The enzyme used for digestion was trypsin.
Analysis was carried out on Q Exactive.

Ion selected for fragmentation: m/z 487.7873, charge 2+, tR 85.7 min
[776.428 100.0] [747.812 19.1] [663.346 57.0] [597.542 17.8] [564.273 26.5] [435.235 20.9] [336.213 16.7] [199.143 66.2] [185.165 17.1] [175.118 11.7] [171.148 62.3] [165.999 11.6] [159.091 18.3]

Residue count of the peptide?
Residue count: 8.

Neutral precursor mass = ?
973.560 Da = 2 × (m/z − 1.00728).

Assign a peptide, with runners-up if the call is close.
VVLVEYPR (prob. 99%)

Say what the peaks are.
171.148 [a2] | 175.118 [y1] | 199.143 [b2] | 435.235 [y3] | 564.273 [y4] | 663.346 [y5] | 776.428 [y6]

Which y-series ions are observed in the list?
y1, y3, y4, y5 and y6.

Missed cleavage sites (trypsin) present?
No missed sites.

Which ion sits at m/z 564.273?
Peak m/z 564.273 -> y4: the last 4 residues (EYPR), charge 1+.